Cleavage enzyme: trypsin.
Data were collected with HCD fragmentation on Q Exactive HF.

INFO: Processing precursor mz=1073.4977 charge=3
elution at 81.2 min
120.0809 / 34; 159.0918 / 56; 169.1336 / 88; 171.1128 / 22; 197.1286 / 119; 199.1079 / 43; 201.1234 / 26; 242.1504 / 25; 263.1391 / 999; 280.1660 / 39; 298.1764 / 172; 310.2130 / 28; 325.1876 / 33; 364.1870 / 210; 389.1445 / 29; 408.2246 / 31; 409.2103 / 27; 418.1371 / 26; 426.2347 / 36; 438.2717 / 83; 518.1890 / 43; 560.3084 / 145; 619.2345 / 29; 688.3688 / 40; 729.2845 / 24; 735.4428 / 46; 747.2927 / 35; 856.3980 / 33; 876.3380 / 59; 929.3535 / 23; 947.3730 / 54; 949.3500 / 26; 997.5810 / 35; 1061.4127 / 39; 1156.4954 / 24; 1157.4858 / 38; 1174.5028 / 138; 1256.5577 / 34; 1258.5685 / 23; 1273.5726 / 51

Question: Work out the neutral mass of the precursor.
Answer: Computed: 3217.471 Da. Method: (m/z − 1.00728) × 3.

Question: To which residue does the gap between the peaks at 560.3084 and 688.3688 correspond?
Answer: Observed 128.0604, residue mass 128.0586, matched to glutamine (Q).

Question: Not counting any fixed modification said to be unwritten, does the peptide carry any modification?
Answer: Yes. Modification(s): carbamidomethylation on C12 and carbamidomethylation on C17.

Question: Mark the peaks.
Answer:
mz,ion
120.0809,immonium F
159.0918,immonium W
169.1336,internal PV-CO
171.1128,internal TP-CO
197.1286,internal PV
199.1079,internal TP
201.1234,internal VT
242.1504,internal IQ
263.1391,y2
280.1660,internal PVT-H2O
298.1764,internal PVT
310.2130,internal PVI
325.1876,internal QPV
364.1870,y3
389.1445,b3
418.1371,internal C[Carbamidomethyl]QE
426.2347,internal QPVT
438.2717,internal PVIQ
518.1890,b4
560.3084,y5
619.2345,b5
688.3688,y6
729.2845,b6-H2O
747.2927,b6
876.3380,b7
929.3535,b8-H2O
947.3730,b8
997.5810,y9
1061.4127,b9
1156.4954,b10-H2O
1157.4858,b10-NH3
1174.5028,b10
1256.5577,b11-NH3
1273.5726,b11

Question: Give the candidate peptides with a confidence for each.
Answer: SDWETQEANIVC[Carbamidomethyl]QEINC[Carbamidomethyl]GSPVIQPVTPF, 99%

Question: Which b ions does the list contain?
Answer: b3, b4, b5, b6, b7, b8, b9, b10 and b11.

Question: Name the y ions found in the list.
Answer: y2, y3, y5, y6 and y9.

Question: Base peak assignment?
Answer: The signal at m/z 263.1391 is annotated y2: the last 2 residues (PF), charge 1+.